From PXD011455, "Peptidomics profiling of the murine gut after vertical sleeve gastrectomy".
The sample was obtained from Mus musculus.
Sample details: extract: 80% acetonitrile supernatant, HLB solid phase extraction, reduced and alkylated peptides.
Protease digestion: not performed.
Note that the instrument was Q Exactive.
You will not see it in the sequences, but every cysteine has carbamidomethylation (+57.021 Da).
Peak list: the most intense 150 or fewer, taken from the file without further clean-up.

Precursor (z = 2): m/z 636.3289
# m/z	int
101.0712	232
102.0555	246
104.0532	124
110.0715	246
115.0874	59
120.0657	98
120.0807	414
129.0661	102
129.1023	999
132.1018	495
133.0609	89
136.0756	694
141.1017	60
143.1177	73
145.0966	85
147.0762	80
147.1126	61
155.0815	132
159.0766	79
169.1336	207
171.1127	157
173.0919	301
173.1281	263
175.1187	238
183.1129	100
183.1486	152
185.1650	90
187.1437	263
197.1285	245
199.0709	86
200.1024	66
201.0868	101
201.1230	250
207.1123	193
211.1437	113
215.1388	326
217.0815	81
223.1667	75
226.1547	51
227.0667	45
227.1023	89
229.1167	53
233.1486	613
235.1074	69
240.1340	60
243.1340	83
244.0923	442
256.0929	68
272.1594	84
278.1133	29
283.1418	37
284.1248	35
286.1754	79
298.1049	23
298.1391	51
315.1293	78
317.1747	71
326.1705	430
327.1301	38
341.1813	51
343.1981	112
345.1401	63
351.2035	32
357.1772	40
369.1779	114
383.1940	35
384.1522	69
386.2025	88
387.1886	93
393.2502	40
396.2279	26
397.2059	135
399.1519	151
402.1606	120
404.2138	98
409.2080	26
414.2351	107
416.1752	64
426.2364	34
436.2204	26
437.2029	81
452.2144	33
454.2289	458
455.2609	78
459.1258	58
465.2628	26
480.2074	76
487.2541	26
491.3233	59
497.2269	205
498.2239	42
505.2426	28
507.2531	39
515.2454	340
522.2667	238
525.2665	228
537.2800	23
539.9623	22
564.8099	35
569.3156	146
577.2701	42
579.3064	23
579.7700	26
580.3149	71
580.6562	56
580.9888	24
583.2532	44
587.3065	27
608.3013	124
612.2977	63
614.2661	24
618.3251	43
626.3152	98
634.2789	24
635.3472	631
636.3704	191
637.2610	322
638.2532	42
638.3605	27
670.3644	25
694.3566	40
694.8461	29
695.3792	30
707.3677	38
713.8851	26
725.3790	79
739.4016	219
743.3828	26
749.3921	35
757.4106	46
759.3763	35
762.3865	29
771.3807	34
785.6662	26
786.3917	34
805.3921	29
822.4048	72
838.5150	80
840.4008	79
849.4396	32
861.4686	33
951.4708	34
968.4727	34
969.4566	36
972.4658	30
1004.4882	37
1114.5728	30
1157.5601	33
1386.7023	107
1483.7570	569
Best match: LGTDQPLDQATI (confidence 99%)
Error: +2.2 ppm
Cleavages seen: 10 of 11
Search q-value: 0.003
Taxon: Mus musculus
Neutral mass: 1270.643 Da
Residues the ladder does not order: L1-G2
Matched peaks:
mz,ion
233.1486,y2+
132.1018,y1+
454.2289,int(DQPL)
326.1705,int(PLD)
515.2454,b5+
215.1388,y2-H2O+
101.0712,imm. Q
525.2665,int(PLDQA)
739.4016,y7-H2O+
497.2269,b5-H2O+
171.1127,b2+
402.1606,int(GTDQ)
369.1779,b4-H2O+
414.2351,y4-H2O+
626.3152,int(PLDQAT)
387.1886,b4+
272.1594,b3+
725.3790,b7+
286.1754,y3-H2O+
840.4008,b8+
315.1293,int(DQA)
143.1177,a2+
822.4048,b8-H2O+
416.1752,int(DQAT)
345.1401,int(TDQ)
612.2977,b6+
757.4106,y7+
498.2239,b5-NH3+
357.1772,int(LDQ)
327.1301,int(TDQ-H2O)
707.3677,b7-H2O+
968.4727,b9+
487.2541,a5+